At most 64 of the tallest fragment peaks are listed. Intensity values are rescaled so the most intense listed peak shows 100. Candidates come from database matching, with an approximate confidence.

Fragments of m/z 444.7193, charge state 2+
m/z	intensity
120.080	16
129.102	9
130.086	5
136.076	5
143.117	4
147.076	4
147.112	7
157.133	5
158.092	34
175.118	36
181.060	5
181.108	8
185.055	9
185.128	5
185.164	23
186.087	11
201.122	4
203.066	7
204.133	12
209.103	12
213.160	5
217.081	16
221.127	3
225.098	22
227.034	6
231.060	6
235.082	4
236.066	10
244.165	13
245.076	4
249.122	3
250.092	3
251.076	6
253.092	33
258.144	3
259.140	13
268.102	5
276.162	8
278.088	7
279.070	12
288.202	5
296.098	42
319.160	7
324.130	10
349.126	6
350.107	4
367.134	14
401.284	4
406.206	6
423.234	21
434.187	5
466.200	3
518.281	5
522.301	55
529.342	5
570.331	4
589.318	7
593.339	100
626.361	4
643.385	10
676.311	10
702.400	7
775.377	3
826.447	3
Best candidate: (carb)-DHAVFTR
Estimated probability: 0.85
Also possible: none of these (0.15)
Molecular formula: C38H57N13O12; Theoretical neutral mass: 887.4250 Da; Mass error: -1.0 ppm; Share of listed intensity explained: 53%; Backbone bonds with an ion: 5 of 6; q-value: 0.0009
Labelled peaks: 120.080 -> imm F, 158.092 -> y_1-NH3+, 175.118 -> y_1+, 181.108 -> HA-CO internal, 209.103 -> HA internal, 221.127 -> FT-CO internal, 249.122 -> FT internal, 259.140 -> y_2-NH3+, 268.102 -> a_2+, 276.162 -> y_2+, 278.088 -> b_2-H2O+, 296.098 -> b_2+, 349.126 -> b_3-H2O+, 367.134 -> b_3+, 406.206 -> y_3-NH3+, 423.234 -> y_3+, 466.200 -> b_4+, 522.301 -> y_4+, 593.339 -> y_5+

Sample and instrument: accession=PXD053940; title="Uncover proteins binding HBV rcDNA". Sample from Homo sapiens. Experimental condition: strain: HepG2-NTCP-K7; material: cell extract; time: 5 min; extract: streptavidin bead pull-down, urea elution. Proteolytic enzyme: trypsin. Peptides were fragmented with HCD and the spectra were recorded on Orbitrap Exploris 480.